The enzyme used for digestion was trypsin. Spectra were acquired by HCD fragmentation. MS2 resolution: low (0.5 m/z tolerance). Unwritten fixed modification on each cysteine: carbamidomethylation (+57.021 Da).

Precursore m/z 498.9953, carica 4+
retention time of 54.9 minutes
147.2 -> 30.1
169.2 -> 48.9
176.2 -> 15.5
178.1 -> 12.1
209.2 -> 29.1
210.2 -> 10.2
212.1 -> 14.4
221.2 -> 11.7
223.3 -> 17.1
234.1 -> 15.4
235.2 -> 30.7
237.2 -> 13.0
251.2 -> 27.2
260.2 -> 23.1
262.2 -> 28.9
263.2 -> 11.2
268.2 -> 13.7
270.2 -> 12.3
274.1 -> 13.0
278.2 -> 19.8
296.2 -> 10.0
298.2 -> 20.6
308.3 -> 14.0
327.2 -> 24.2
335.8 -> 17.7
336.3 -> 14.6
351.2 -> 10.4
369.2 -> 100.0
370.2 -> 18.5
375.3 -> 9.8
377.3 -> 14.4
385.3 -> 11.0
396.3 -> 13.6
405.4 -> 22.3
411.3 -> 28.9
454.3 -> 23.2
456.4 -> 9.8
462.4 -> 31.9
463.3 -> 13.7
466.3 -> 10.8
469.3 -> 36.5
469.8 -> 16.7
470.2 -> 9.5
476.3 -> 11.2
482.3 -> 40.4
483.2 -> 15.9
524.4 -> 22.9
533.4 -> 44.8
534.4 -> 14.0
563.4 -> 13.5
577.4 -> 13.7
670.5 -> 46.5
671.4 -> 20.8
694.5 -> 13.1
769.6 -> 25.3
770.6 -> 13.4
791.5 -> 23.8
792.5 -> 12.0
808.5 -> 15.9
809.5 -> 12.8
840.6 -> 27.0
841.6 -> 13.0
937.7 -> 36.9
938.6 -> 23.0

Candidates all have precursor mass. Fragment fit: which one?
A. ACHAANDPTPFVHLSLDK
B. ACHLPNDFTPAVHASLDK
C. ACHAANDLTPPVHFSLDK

B

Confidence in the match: 0.99
Annotation:
- 369.2: b3
- 670.5: y6
- 533.4: y5
- 482.3: b4
- 937.7: y9
- 469.3: y9 2+
- 462.4: y4
- 147.2: y1
- 262.2: y2
- 840.6: y8
- 769.6: y7
- 454.3: a4
- 938.6: y9 isotope
- 671.4: y6 isotope
- 370.2: b3 isotope
- 335.8: y6 2+
- 808.5: b7
- 483.2: b4 isotope
- 534.4: y5 isotope
- 577.4: b10 2+
- 463.3: y4 isotope
- 770.6: y7 isotope
- 841.6: y8 isotope
- 351.2: b3-H2O
- 375.3: y3